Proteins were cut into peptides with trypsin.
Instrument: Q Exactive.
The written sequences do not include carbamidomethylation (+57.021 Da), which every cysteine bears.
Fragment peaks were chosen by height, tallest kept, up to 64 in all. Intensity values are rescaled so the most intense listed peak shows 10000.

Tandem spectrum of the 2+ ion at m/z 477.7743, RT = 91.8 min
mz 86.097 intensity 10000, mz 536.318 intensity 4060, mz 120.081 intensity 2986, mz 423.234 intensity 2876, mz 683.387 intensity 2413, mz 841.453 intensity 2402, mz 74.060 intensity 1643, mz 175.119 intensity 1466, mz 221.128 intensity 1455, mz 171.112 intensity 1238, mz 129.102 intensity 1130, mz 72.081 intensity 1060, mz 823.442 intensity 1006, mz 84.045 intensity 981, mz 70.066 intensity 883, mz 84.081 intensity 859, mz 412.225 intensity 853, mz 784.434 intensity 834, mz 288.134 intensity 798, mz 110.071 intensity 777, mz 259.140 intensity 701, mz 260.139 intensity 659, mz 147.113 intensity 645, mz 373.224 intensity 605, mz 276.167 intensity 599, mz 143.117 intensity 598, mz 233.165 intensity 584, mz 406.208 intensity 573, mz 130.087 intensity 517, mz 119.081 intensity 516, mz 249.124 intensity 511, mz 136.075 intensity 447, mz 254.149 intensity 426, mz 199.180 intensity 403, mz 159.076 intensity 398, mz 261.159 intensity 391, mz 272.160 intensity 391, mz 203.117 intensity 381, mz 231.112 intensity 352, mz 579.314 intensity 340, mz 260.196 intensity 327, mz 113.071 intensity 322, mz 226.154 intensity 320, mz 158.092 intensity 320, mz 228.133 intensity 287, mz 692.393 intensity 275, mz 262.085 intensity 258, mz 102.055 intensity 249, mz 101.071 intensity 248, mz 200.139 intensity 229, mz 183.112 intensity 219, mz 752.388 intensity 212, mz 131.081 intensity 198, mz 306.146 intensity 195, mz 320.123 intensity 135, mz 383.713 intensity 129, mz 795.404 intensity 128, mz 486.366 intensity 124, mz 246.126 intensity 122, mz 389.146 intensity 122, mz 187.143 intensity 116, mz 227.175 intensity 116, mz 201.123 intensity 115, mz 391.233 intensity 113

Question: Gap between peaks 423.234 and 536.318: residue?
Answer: The spacing comes out at 113.084. That corresponds to leucine or isoleucine (L/I), residue mass 113.084.

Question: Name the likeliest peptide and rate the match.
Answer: LGTFLFTR (prob. 0.99)

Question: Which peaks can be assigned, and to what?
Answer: 74.060 is imm T | 86.097 is imm L/I | 120.081 is imm F | 131.081 is internal GT-CO | 143.117 is a2 | 158.092 is y1-NH3 | 159.076 is internal GT | 171.112 is b2 | 175.119 is y1 | 221.128 is internal TF-CO | 231.112 is internal TF-H2O | 233.165 is internal FL-CO | 249.124 is internal TF | 254.149 is b3-H2O | 259.140 is y2-NH3 | 261.159 is internal FL | 272.160 is b3 | 276.167 is y2 | 288.134 is internal GTF-H2O | 306.146 is internal GTF | 383.713 is y6-H2O²⁺ | 406.208 is y3-NH3 | 412.225 is y7-H2O²⁺ | 423.234 is y3 | 536.318 is y4 | 683.387 is y5 | 784.434 is y6 | 823.442 is y7-H2O | 841.453 is y7